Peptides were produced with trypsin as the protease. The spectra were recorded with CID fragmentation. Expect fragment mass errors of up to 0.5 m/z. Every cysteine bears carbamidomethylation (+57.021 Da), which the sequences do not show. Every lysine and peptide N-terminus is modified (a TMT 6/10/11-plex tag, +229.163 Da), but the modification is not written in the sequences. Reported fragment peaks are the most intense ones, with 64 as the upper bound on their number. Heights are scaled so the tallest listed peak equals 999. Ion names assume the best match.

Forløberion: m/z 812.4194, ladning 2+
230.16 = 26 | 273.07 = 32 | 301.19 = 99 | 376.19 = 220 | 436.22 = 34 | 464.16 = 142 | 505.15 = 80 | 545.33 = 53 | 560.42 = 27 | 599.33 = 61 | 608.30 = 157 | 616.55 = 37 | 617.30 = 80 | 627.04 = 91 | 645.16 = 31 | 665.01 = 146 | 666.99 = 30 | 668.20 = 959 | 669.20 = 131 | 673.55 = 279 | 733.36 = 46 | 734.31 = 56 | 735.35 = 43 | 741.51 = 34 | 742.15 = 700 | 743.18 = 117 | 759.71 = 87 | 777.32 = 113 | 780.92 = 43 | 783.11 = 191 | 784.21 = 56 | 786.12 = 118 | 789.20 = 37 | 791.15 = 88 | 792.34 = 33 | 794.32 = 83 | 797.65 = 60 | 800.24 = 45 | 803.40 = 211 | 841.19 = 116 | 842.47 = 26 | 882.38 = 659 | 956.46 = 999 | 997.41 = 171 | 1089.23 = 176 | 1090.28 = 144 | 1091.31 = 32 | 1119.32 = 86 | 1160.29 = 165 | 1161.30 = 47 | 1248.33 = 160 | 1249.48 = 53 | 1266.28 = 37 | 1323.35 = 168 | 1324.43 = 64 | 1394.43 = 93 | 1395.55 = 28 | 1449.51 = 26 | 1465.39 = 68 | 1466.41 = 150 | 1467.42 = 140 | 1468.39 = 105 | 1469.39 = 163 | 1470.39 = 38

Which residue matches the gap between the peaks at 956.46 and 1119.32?
For a gap of 162.86, the match is tyrosine (Y), with residue mass 163.06.

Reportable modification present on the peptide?
The answer is no.

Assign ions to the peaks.
mz,ion
376.19,y1
505.15,y2
668.20,y3
783.11,y4
882.38,y5
997.41,y6
1160.29,y7
1323.35,y8
301.19,b1
464.16,b2
627.04,b3
742.15,b4
841.19,b5
956.46,b6
1119.32,b7
1248.33,b8
273.07,a1
436.22,a2
599.33,a3
803.40,precursor-H2O 2+
669.20,y3 isotope
743.18,b4 isotope
784.21,y4 isotope
1161.30,y7 isotope
1249.48,b8 isotope
1324.43,y8 isotope

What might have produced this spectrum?
AYYDVDYEK (very strong)

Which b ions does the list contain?
b1, b2, b3, b4, b5, b6, b7 and b8.

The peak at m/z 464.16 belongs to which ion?
m/z 464.16 = b2; the first 2 residues (AY), charge 1+.